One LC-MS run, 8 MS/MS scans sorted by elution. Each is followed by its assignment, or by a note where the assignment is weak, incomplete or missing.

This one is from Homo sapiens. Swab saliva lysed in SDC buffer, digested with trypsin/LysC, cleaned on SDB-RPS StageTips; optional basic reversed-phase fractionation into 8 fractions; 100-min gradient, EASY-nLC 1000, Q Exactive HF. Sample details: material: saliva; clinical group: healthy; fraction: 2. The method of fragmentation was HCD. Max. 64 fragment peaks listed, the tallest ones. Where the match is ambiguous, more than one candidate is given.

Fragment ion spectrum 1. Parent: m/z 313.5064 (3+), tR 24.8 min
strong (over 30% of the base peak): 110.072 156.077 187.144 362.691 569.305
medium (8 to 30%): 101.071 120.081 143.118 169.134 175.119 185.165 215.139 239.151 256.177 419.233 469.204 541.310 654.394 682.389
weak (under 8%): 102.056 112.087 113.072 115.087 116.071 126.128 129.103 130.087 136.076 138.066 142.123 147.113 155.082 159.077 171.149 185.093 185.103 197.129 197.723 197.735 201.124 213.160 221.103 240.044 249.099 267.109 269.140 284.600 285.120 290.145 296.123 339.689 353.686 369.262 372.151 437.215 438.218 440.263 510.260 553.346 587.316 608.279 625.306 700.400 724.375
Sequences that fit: {"TLVRPSEH": "99%"}
Modifications: none | Theoretical neutral mass: 937.4981 Da | Share of listed intensity explained: 65%
Fragment annotation: {"imm E": 102.056, "imm H": 110.072, "imm R-NH3": 112.087, "y1-H2O": 138.066, "y1": 156.077, "int(PS)": 185.093, "int(LV-CO)": 185.165, "a2": 187.144, "b2-H2O": 197.129, "int(LV)": 213.160, "b2": 215.139, "int(VR)": 256.177, "y2-H2O": 267.109, "y2": 285.120, "y6-H2O++": 353.686, "y6++": 362.691, "int(LVR)": 369.262, "y3": 372.151, "y7++": 419.233, "int(VRPS)": 440.263, "y4": 469.204, "y5-NH3": 608.279, "y5": 625.306, "b6": 654.394, "y6": 724.375}

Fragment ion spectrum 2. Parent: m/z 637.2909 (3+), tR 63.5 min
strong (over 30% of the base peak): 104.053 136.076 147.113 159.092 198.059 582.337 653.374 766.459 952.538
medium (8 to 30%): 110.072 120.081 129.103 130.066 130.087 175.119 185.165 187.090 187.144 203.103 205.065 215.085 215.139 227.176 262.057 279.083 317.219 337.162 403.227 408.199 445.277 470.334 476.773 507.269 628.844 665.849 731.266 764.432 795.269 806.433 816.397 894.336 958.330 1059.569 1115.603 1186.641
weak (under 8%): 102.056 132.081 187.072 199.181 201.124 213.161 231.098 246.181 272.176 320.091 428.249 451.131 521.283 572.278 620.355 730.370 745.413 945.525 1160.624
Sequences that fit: {"MM(+15.99)GDEGSAYWIAHQAVK": "65%", "M(+15.99)MGDEGSAYWIAHQAVK": "30%"}
Same sequence; the site is what is uncertain.
Fragment annotation (top candidate): {"imm E": 102.056, "imm M": 104.053, "imm H": 110.072, "y1-H2O": 129.103, "y1-NH3": 130.087, "imm Y": 136.076, "y1": 147.113, "imm W": 159.092, "int(EG)": 187.072, "int(M(+15.99)G)": 205.065, "b2-CH4SO": 215.085, "y2": 246.181, "b2": 279.083, "y3": 317.219, "int(M(+15.99)GD)": 320.091, "int(AHQ)": 337.162, "int(AHQA)": 408.199, "y4-NH3": 428.249, "y4": 445.277, "b4": 451.131, "y8++": 476.773, "y5": 582.337, "y6": 653.374, "y12++": 665.849, "y13++": 730.370, "b8-CH4SO": 731.266, "y7": 766.459, "b8": 795.269, "y15++": 816.397, "b9-CH4SO": 894.336, "y8": 952.538, "b9": 958.330, "y9": 1115.603, "y10": 1186.641}

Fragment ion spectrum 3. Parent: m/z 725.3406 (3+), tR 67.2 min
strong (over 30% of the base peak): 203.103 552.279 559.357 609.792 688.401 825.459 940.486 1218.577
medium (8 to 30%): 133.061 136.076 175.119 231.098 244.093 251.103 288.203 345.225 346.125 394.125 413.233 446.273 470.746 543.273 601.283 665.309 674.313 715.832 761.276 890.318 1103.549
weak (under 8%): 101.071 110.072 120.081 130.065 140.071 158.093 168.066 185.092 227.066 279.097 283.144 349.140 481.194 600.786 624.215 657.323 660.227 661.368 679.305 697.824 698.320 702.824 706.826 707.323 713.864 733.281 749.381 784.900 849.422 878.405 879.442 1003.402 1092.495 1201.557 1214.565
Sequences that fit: {"(+42.01)-GKYFSTTEDYDHEITGLR": "99%"}
Modifications: acetylation on the N-terminus | Theoretical neutral mass: 2172.9964 Da | Share of listed intensity explained: 80%
Fragment annotation: {"imm H": 110.072, "imm F": 120.081, "imm Y": 136.076, "y1-NH3": 158.093, "y1": 175.119, "int(TT-H2O)": 185.092, "int(TT)": 203.103, "int(TE)": 231.098, "int(DY-CO)": 251.103, "int(DY)": 279.097, "y2": 288.203, "y3": 345.225, "int(TED)": 346.125, "int(DYD)": 394.125, "y7++": 413.233, "y4": 446.273, "y8++": 470.746, "y9-H2O++": 543.273, "y9++": 552.279, "y5": 559.357, "y10-H2O++": 600.786, "y10-NH3++": 601.283, "y10++": 609.792, "y11-H2O++": 665.309, "y11++": 674.313, "y6": 688.401, "y12-H2O++": 715.832, "y7": 825.459, "y8": 940.486, "y9": 1103.549, "y10-NH3": 1201.557, "y10": 1218.577}

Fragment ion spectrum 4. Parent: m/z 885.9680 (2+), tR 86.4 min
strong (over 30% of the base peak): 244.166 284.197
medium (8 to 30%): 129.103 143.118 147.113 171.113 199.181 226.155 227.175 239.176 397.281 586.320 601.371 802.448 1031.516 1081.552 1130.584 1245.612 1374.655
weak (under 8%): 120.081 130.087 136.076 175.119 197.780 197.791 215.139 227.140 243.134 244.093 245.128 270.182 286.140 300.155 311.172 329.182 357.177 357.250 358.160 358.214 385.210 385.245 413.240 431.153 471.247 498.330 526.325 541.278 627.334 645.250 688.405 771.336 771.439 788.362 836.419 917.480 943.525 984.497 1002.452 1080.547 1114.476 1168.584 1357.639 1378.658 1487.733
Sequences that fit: {"GIILQ(+0.98)DVNDNSPFIPK": "99%"}
Modifications: deamidation on Q5 | Theoretical neutral mass: 1769.9200 Da | Share of listed intensity explained: 76%
Fragment annotation: {"imm F": 120.081, "y1-H2O": 129.103, "y1-NH3": 130.087, "a2": 143.118, "y1": 147.113, "b2": 171.113, "int(II-CO)": 199.181, "int(LQ(+0.98)-CO)": 215.139, "y2-H2O": 226.155, "y2-NH3": 227.140, "int(II)": 227.175, "int(LQ(+0.98))": 243.134, "y2": 244.166, "int(PF)": 245.128, "b3": 284.197, "y3": 357.250, "int(LQ(+0.98)D)": 358.160, "int(PFI)": 358.214, "b4": 397.281, "int(NDNS)": 431.153, "int(ILQ(+0.98)D)": 471.247, "a5": 498.330, "b5": 526.325, "y5": 601.371, "y6": 688.405, "y7": 802.448, "y8": 917.480, "y9": 1031.516, "y10": 1130.584, "y11": 1245.612, "y12-NH3": 1357.639, "y12": 1374.655, "y13": 1487.733}

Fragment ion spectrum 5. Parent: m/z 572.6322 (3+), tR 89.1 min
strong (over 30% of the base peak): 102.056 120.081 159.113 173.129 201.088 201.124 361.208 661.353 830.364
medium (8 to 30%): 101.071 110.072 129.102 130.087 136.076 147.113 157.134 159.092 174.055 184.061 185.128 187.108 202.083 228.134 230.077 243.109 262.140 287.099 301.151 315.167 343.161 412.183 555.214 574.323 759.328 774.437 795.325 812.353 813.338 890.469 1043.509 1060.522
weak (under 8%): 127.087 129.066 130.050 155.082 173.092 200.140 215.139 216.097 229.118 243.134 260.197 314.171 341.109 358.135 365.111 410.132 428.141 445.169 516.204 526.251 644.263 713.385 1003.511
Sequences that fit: {"SLLDNLGNDLSNVVDK": "99%"}
Modifications: none | Theoretical neutral mass: 1714.8737 Da | Share of listed intensity explained: 44%
Fragment annotation: {"y1-H2O": 129.102, "y1-NH3": 130.087, "y1": 147.113, "a2": 173.129, "b2": 201.124, "y2": 262.140, "int(GND)": 287.099, "int(SNV)": 301.151, "int(VVD)": 314.171, "int(LSN)": 315.167, "int(LDN)": 343.161, "y3": 361.208, "b5-NH3": 526.251, "y5": 574.323, "y6": 661.353, "b7": 713.385, "y7": 774.437, "y9": 1003.511, "y10-NH3": 1043.509, "y10": 1060.522}

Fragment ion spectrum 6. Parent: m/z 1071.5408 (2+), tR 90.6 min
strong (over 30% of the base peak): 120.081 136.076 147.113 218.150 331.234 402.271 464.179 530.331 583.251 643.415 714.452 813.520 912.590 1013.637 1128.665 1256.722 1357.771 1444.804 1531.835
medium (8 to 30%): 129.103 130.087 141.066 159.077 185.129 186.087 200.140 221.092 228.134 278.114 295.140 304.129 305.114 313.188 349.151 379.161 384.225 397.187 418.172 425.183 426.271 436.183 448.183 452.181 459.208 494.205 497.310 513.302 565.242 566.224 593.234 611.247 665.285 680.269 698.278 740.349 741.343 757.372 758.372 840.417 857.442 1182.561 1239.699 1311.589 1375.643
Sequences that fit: {"N(+0.98)AYGGFSSTQDTVVALQALAK": "99%"}
Modifications: deamidation on N1 | Theoretical neutral mass: 2141.0641 Da | Share of listed intensity explained: 80%
Fragment annotation: {"imm F": 120.081, "y1-H2O": 129.103, "y1-NH3": 130.087, "imm Y": 136.076, "y1": 147.113, "a2": 159.077, "int(AL)": 185.129, "y2-H2O": 200.140, "y2": 218.150, "int(YG)": 221.092, "int(YGG)": 278.114, "int(ALQ)": 313.188, "y3": 331.234, "int(AYGG)": 349.151, "int(GFSS)": 379.161, "int(ALQA)": 384.225, "y4": 402.271, "int(YGGF)": 425.183, "int(LQAL)": 426.271, "a5": 436.183, "b5": 464.179, "y5-NH3": 513.302, "y5": 530.331, "a6": 583.251, "b6-H2O": 593.234, "b6": 611.247, "y6": 643.415, "b7-H2O": 680.269, "b7": 698.278, "y7": 714.452, "y8": 813.520, "y9": 912.590, "y10": 1013.637, "y11": 1128.665, "y12-NH3": 1239.699, "y12": 1256.722, "y13": 1357.771, "y14": 1444.804, "y15": 1531.835}

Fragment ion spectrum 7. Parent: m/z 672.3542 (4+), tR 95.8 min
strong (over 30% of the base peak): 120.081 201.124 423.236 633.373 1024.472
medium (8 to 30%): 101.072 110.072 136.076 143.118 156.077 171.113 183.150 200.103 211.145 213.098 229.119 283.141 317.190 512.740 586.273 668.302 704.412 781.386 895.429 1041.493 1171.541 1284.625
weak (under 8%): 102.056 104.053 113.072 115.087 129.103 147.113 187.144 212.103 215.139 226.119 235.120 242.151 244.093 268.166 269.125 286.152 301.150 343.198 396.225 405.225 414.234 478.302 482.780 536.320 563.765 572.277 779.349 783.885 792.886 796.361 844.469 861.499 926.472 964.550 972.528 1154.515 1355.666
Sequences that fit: {"DLSSHQLNEFLAQTLQR(+0.98)APLPLGH": "98%"}
Modifications: citrullination on R17 | Theoretical neutral mass: 2685.3875 Da | Share of listed intensity explained: 85%
Fragment annotation: {"imm Q": 101.072, "imm E": 102.056, "imm H": 110.072, "imm F": 120.081, "int(LG-CO)": 143.118, "y1": 156.077, "int(LG)": 171.113, "int(PL-CO)": 183.150, "int(TL-CO)": 187.144, "int(AQ)": 200.103, "a2": 201.124, "int(PL)": 211.145, "y2": 213.098, "int(TL)": 215.139, "b2": 229.119, "int(QL)": 242.151, "int(NE)": 244.093, "int(PLG)": 268.166, "int(AQT-H2O)": 283.141, "int(QR(+0.98))": 286.152, "int(AQT)": 301.150, "y6++": 317.190, "int(QTL)": 343.198, "y4-H2O": 405.225, "int(LAQT)": 414.234, "y4": 423.236, "int(PLPLG)": 478.302, "b9++": 512.740, "y5": 536.320, "b10++": 586.273, "y6": 633.373, "b6": 668.302, "y7": 704.412, "b7": 781.386, "b14-H2O++": 783.885, "b14++": 792.886, "y8-NH3": 844.469, "y8": 861.499, "b8": 895.429, "y9-NH3": 972.528, "b9": 1024.472, "b10-NH3": 1154.515, "b10": 1171.541, "b11": 1284.625, "b12": 1355.666}

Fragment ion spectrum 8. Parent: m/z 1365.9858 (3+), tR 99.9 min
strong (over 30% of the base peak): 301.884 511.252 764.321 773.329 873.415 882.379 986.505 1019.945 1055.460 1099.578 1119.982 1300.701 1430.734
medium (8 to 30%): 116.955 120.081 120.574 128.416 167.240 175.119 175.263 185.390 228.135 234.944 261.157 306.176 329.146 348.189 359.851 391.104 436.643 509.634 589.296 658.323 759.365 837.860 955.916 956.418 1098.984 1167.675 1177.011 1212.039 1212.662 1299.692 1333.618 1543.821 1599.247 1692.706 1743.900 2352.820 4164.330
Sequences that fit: {"TQDQPMEEEEVETFAFQAEIAQLMSLIINTFYSNK isolated at M+1": "80%", "TQDQPMEEEEVETFAFQAEIAQ(+0.98)LMSLIINTFYSNK": "10%"}
The 1 Da shift has two readings: isotope or deamidation.
Fragment annotation (top candidate): {"imm F": 120.081, "y2": 261.157, "int(QAE)": 329.146, "y3": 348.189, "y4": 511.252, "y5": 658.323, "y6": 759.365, "y7": 873.415, "y8": 986.505, "y9": 1099.578, "y10": 1212.662, "y11": 1299.692, "y11 iso1": 1300.701, "y12": 1430.734, "y13": 1543.821}